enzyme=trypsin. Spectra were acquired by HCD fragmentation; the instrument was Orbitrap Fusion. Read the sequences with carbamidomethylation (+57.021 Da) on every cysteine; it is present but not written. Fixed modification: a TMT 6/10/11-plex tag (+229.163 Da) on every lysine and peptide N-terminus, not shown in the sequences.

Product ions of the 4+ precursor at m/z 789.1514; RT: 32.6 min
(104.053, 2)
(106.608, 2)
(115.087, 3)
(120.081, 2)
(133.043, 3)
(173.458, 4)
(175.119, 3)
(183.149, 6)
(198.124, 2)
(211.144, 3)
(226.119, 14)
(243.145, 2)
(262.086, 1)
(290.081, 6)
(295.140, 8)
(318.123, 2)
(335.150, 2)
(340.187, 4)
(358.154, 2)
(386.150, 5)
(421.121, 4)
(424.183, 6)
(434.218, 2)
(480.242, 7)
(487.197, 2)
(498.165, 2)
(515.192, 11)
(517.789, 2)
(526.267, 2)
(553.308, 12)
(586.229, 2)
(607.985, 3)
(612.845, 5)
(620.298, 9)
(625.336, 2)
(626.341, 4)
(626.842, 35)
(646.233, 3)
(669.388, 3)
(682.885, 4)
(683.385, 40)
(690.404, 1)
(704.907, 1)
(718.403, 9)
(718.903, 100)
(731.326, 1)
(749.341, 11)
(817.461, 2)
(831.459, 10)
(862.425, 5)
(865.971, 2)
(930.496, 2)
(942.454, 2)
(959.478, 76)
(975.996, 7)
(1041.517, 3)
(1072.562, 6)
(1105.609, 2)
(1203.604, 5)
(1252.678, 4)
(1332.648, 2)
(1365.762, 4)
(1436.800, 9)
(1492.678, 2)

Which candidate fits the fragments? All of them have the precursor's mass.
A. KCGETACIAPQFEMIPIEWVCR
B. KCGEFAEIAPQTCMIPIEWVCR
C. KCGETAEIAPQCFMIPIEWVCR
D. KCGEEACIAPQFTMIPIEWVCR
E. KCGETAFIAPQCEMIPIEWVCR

KCGETAFIAPQCEMIPIEWVCR (E). b and y ions matched to peaks: 16 for A, 12 for B, 15 for C, 12 for D and 24 for E.

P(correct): 0.99
Peak identities:
y1: 175.12
y2: 335.15
y3: 434.22
y4: 620.30
y5: 749.34
y6: 862.43
y7: 959.48
y7 2+: 480.24
y8: 1072.56
y9: 1203.60
y10: 1332.65
y11: 1492.68
b5 2+: 517.79
b6: 1105.61
b6 2+: 553.31
b7: 1252.68
b7 2+: 626.84
b8: 1365.76
b8 2+: 683.39
b9: 1436.80
b9 2+: 718.90
b11 2+: 831.46
b13 2+: 976.00
b14 2+: 1041.52
y2-NH3: 318.12
y5-H2O: 731.33
y7-NH3: 942.45
internal IP-CO: 183.15
internal PQ-CO: 198.12
internal IP: 211.14
internal PQ: 226.12
internal CE-CO: 262.09
internal CE: 290.08
internal PIE: 340.19
internal PQC: 386.15
internal CEM: 421.12
internal PQCE: 515.19
internal PIEW: 526.27
internal PIEWV: 625.34
internal PQCEM: 646.23
immonium M: 104.05
immonium F: 120.08
immonium C(cam): 133.04